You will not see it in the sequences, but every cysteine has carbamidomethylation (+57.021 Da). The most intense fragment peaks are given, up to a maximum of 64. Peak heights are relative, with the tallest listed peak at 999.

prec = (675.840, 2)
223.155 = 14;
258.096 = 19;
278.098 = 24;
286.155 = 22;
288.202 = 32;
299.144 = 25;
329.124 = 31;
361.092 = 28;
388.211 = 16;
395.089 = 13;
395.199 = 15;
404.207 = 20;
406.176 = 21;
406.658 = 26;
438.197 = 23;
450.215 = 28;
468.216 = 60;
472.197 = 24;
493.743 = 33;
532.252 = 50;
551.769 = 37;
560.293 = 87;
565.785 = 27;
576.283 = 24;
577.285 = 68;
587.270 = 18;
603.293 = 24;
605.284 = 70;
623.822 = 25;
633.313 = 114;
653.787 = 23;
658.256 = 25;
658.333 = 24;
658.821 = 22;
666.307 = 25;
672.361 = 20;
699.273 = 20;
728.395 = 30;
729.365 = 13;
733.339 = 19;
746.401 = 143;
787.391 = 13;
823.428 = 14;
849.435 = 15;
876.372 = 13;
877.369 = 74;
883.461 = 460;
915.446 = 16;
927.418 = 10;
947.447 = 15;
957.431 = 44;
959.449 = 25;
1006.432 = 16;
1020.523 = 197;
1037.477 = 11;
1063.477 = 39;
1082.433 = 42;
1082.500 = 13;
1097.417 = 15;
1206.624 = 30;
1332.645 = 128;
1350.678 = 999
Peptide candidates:
* GSSVHHLSEELR	99%
Modified residues: none | Intensity explained: 69% | Bonds covered: 7 of 11 | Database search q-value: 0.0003 | Source protein: Epiplakin (Eppk1, Q8R0W0) | Organism: Mus musculus | Observed mass: 1349.665 Da | Residues whose order the peaks leave open: G1-S2, S8-E10, L11-R12
Peak labels: y2 (288.20), int. HHL (388.21), b5-18 (450.22), b5 (468.22), b10^2 (532.25), y9^2 (560.29), a6 (577.29), b6-18 (587.27), b6 (605.28), y5 (633.31), y6-18 (728.40), y6-17 (729.37), y6 (746.40), b8-18 (787.39), y7 (883.46), y8 (1020.52), b10 (1063.48), y10 (1206.62), p (1350.68)

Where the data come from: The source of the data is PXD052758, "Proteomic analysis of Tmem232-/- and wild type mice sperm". This sample is of Mus musculus origin. Conditions of this sample: material: sperm from caudal epididymis; time: 8 weeks old; multiplexed genotypes: Tmem232 knockout and wild type. Proteolysis: trypsin. Acquisition instrument: timsTOF Pro. Fragment peaks have been charge-reduced to 1+ wherever their charge could be determined.